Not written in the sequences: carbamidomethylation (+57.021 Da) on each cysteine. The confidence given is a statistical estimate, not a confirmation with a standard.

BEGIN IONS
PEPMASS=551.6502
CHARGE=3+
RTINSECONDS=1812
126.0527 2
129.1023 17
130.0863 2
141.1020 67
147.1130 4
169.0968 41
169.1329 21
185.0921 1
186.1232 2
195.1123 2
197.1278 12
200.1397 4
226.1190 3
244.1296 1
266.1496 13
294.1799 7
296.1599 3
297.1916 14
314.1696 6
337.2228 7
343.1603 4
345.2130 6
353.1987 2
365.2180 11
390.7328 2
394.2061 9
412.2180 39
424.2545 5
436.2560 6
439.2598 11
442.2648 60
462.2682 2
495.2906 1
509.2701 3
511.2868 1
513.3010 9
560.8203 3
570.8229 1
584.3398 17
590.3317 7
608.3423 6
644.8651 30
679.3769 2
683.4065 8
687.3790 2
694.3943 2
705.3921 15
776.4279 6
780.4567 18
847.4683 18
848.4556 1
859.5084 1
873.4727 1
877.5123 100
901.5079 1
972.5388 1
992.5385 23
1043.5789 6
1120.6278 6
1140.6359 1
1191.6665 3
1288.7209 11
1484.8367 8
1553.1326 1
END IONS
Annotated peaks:
- y1 +K, 147.1130
- y3 +PT, 345.2130
- y4 +P, 442.2648
- y5 +A, 513.3010
- y6 +A, 584.3398
- y7 +V, 683.4065
- y8 +P, 780.4567
- y8^2, 390.7328
- y9 +P, 877.5123
- y9^2, 439.2598
- y10 +D, 992.5385
- y11 +K, 1120.6278
- y11^2, 560.8203
- y12 +A, 1191.6665
- y13 +P, 1288.7209
- y13^2, 644.8651
- y14^2 +V, 694.3943
- y15 +P, 1484.8367
- b2 +AP, 169.0968
- b3 +P, 266.1496
- b4 +V, 365.2180
- b5 +P, 462.2682
- b8 +AKD, 776.4279
- b9 +P, 873.4727
- b12 +PVA, 1140.6359
- b12^2, 570.8229
- y1-H2O, 129.1023
- y1-NH3, 130.0863
- y4-H2O, 424.2545
- y5-H2O, 495.2906
- y9-H2O, 859.5084
- a2, 141.1020
- a4, 337.2228
- PV-CO internal, 169.1329
- PP internal, 195.1123
- PV internal, 197.1278
- AK internal, 200.1397
- KD internal, 244.1296
- PPV internal, 294.1799
- PPT internal, 296.1599
- PAK internal, 297.1916
- PAKD internal, 412.2180
- PPVAA internal, 436.2560
- PAKDP internal, 509.2701
- PVPAKD internal, 608.3423
Ranking:
  APPVPAKDPPVAAPPTK (0.99)
PTMs: none
Theoretical neutral mass: 1651.9297 Da
Share of listed intensity explained: 88%
Cleavages seen: 14 of 16
Protein: Vacuolar protein 14 C-terminal Fig4-binding domain-containing protein (SMACR_08299, A0A8S8ZPG1)
Location: 852-868
Neutral mass: 1651.929 Da

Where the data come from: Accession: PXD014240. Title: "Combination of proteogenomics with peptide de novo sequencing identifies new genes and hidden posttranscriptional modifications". Derived from Sordaria macrospora. Conditions of this sample: strain: R19027 (wild type); genotype: wild type; genome: PRJNA391581; material: mycelium; time: 7 days; medium: BMM liquid medium; method: trypsin digestion, pH 8. enzyme=trypsin.